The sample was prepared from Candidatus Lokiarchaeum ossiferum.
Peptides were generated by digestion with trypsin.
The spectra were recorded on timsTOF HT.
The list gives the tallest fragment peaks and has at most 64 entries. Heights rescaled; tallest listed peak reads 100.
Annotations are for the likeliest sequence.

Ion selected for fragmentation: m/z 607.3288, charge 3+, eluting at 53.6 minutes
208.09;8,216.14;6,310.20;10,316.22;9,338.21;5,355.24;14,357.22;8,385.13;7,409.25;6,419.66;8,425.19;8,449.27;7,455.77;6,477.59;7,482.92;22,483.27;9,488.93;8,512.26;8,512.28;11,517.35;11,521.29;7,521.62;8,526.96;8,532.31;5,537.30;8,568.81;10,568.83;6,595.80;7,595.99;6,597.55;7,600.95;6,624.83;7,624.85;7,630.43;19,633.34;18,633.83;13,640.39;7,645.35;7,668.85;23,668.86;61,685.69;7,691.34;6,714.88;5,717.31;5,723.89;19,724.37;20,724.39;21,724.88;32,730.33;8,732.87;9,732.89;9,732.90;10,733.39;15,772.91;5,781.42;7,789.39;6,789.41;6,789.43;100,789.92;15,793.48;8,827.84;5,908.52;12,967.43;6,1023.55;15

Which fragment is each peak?
789.43 → y13++
668.86 → y11++
724.39 → y12-H2O++ 13C
724.37 → y12-NH3++
630.43 → y5
723.89 → y12-H2O++
633.34 → y10++
733.39 → y12++ 13C
1023.55 → y8
355.24 → int(ILQ)
908.52 → y7
512.28 → y8++
517.35 → y4
568.81 → y9++
732.89 → y12++
488.93 → y12+++
537.30 → b5-H2O
793.48 → y6
624.83 → y10-NH3++
338.21 → b3-H2O

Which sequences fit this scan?
- EILQAELDDYLTLRK (near certain)